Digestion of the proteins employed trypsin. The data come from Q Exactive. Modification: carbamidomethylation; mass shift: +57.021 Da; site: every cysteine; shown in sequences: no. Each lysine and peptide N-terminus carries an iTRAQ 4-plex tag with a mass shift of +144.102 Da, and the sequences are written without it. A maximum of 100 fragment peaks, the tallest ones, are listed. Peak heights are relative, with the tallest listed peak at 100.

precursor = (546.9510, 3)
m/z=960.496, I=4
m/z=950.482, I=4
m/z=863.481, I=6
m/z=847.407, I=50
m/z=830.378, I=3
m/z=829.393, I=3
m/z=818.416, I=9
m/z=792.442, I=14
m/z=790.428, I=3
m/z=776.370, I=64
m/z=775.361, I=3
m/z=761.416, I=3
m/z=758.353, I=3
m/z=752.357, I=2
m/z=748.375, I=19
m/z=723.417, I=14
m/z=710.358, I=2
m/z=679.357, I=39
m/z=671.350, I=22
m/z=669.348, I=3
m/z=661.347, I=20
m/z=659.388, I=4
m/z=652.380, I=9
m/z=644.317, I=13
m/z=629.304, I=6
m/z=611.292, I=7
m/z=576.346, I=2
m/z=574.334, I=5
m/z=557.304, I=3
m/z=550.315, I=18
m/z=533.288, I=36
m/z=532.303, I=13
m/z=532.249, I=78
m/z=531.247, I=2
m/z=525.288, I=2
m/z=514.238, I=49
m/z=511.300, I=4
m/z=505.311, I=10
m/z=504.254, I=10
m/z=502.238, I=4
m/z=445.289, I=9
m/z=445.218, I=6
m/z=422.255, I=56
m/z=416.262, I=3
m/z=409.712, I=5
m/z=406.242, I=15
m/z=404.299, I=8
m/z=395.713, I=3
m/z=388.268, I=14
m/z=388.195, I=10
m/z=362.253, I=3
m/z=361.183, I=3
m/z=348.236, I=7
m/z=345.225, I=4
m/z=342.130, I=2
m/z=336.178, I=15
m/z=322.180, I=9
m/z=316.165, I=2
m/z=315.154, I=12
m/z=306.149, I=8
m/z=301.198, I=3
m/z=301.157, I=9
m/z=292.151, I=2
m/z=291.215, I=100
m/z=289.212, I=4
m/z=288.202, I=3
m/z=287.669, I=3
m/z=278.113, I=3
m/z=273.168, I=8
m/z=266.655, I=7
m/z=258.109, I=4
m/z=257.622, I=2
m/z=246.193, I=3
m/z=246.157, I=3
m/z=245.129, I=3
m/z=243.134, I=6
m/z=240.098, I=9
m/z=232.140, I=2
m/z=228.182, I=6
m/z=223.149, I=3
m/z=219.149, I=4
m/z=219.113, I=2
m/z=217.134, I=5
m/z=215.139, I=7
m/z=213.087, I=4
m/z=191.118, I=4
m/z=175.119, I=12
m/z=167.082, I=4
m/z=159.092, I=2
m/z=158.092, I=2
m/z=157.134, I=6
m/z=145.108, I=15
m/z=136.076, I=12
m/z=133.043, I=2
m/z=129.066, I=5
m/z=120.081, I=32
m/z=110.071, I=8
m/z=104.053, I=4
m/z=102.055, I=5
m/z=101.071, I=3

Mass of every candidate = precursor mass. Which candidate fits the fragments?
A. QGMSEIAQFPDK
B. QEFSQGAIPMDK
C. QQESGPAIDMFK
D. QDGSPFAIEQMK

Answer: D, QDGSPFAIEQMK.

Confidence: 99%
Matched peaks: 101.071 imm Q | 102.055 imm E | 104.053 imm M | 120.081 imm F | 145.108 intact tag | 191.118 int FA-CO | 215.139 int IE-CO | 217.134 int PF-CO | 219.113 int FA | 240.098 int EQ-H2O | 243.134 int IE | 245.129 int PF | 258.109 int EQ | 273.168 b1 | 291.215 y1 | 316.165 int PFA | 388.195 b2 | 422.255 y2 | 445.218 b3 | 504.254 a4 | 514.238 b4-H2O | 532.249 b4 | 532.303 y3-H2O | 533.288 y3-NH3 | 550.315 y3 | 611.292 b5-H2O | 629.304 b5 | 661.347 y4-H2O | 679.357 y4 | 748.375 a6 | 758.353 b6-H2O | 776.370 b6 | 792.442 y5 | 829.393 b7-H2O | 830.378 b7-NH3 | 847.407 b7 | 863.481 y6 | 960.496 b8